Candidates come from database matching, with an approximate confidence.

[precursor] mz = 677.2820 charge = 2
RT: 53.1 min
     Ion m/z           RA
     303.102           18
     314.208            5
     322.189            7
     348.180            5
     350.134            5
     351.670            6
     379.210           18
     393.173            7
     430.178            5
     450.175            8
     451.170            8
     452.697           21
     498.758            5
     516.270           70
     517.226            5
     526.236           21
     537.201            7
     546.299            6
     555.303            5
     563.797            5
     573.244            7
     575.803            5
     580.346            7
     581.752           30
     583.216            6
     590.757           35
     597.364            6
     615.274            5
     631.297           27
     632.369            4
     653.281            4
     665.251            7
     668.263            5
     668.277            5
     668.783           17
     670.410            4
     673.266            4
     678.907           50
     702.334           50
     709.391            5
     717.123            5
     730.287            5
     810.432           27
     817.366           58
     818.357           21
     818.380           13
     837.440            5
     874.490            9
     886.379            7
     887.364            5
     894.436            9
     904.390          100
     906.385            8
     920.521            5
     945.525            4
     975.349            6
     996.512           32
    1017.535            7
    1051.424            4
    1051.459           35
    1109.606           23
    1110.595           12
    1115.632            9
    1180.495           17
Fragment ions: 904.390 (y8), 516.270 (y4), 817.366 (y7), 702.334 (y6), 1051.459 (y9), 590.757 (y10++), 581.752 (y10-H2O++), 631.297 (y5), 526.236 (y9++), 452.697 (y8++), 303.102 (b2), 379.210 (y3), 1180.495 (y10), 450.175 (b3), 537.201 (b4), 886.379 (y8-H2O), 322.189 (y2), 351.670 (y6++), 975.349 (b8), 350.134 (FSD internal), 668.277 (precursor-H2O++), 517.226 (y9-H2O++), 887.364 (y8-NH3)
Suggested sequence: [Acetyl]-MEFSDADHGFR
Match probability: 0.99
Other contenders: nothing close
Monoisotopic mass: 1352.5456 Da; Precursor error: +2.9 ppm; Measured neutral mass: 1352.549 Da; Residues the ladder does not order: F10-R11

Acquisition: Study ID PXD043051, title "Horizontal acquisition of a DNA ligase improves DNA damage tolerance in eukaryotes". The sample was obtained from Adineta vaga. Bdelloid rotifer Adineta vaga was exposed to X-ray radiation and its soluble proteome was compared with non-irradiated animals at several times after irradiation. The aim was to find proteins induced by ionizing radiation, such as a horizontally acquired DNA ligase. Recorded for this sample: material: whole animal soluble protein extract. The proteins underwent trypsin digestion. The data come from timsTOF Pro.